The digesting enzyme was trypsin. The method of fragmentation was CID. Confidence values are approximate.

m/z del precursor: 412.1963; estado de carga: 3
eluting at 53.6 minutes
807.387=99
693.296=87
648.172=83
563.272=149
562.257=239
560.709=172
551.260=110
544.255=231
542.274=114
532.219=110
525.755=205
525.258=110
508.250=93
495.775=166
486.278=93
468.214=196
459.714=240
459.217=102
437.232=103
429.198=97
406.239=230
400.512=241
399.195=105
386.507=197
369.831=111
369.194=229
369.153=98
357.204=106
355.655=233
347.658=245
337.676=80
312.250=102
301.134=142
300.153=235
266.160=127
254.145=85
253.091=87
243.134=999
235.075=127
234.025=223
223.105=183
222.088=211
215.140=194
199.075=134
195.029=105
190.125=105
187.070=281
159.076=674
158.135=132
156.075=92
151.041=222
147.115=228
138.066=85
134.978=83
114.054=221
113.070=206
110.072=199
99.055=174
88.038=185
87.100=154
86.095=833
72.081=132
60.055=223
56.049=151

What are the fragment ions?
86.095 is immonium L/I, 87.100 is immonium L/I M+1, 88.038 is a1+, 110.072 is immonium H, 159.076 is a2+, 187.070 is b2+, 266.160 is y2-H2O+, 300.153 is b3+, 399.195 is y3+, 429.198 is b4+, 468.214 is y7++, 542.274 is b5+, 562.257 is y4+, 693.296 is y5+

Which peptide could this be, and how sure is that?
DALELMYDHK (confident, 99%)

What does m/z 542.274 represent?
Identity of m/z 542.274: b5+ - the first 5 residues (DALEL), charge 1+.